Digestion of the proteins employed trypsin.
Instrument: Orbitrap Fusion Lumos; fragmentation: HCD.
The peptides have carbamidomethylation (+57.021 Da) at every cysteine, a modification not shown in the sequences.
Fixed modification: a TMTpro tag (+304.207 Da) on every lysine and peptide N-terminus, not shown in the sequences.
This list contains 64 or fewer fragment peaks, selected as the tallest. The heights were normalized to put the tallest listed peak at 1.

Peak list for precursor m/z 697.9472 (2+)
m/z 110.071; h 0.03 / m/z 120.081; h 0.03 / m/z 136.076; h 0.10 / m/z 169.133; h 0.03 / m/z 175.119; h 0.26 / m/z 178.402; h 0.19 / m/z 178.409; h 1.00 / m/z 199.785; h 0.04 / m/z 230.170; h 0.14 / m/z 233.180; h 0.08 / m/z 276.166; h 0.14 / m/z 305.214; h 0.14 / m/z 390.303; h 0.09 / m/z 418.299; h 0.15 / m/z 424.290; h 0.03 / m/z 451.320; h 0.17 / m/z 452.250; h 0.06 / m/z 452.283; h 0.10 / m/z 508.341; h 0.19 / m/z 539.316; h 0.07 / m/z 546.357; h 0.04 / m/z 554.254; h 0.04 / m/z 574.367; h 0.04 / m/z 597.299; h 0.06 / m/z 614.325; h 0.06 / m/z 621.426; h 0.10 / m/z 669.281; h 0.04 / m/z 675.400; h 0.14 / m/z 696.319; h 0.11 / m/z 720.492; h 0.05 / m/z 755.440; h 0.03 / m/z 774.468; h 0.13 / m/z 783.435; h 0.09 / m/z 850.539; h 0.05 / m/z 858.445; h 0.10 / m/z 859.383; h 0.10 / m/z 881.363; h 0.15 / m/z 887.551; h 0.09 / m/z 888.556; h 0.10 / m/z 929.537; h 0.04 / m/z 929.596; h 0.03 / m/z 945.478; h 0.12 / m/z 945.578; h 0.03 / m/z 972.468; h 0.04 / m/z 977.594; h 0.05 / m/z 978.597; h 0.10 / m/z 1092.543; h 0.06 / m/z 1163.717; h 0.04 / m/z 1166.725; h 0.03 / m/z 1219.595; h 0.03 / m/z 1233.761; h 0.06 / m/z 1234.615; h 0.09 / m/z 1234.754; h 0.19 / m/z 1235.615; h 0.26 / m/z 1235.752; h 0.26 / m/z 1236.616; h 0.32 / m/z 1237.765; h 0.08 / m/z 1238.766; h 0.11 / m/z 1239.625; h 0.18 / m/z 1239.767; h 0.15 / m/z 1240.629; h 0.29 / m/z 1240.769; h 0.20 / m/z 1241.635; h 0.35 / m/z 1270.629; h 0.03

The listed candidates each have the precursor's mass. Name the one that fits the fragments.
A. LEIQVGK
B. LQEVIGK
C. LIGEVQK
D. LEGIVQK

Answer B: LQEVIGK.

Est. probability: 99%
Fragment annotation:
508.341 y2
451.320 y1
418.299 b1
675.400 b3
305.214 whole tag
774.468 b4
621.426 y3
887.551 b5
390.303 a1
977.594 y6
720.492 y4
546.357 b2